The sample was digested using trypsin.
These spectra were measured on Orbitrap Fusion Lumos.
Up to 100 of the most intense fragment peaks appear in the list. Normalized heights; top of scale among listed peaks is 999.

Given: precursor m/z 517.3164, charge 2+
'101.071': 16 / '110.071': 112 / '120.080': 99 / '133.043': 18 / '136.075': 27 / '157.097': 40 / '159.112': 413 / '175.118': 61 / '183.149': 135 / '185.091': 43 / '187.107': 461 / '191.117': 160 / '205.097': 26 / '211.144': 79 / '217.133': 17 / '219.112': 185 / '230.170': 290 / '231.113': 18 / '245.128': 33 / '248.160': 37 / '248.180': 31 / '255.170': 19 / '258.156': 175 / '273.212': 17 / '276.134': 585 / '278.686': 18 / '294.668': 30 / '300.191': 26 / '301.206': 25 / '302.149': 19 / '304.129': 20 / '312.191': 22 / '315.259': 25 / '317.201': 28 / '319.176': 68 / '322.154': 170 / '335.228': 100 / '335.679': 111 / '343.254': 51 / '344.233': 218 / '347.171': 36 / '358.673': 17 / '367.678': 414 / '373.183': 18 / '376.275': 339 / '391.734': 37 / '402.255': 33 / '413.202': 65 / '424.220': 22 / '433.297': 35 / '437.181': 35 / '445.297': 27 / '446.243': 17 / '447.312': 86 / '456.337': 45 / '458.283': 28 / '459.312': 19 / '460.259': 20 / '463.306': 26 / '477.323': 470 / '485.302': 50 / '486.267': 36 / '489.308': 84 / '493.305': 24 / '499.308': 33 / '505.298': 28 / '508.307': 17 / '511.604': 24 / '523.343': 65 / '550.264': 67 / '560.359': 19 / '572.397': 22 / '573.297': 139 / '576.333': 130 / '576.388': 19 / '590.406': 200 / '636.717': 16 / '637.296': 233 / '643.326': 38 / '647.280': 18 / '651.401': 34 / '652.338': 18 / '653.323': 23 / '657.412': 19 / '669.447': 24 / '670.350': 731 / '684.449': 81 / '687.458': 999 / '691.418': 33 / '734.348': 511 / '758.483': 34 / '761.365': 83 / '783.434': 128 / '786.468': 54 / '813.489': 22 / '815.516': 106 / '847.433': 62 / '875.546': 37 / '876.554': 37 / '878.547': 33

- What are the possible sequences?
  AFGAPLTK(tmt)
Posterior probability: 99%

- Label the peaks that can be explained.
  376.275,y1
477.323,y2
590.406,y3
687.458,y4
344.233,y4^2+
815.516,y6
219.112,b2
276.134,b3
347.171,b4
459.312,y2-H2O
572.397,y3-H2O
669.447,y4-H2O
335.228,y4-H2O^2+
191.117,a2
319.176,a4
508.307,precursor-H2O^2+
312.191,int. PLT
373.183,int. FGAP
120.080,immonium F
230.170,tag ion

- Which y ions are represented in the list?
  y1, y2, y3, y4 and y6.

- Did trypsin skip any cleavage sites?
  None were missed.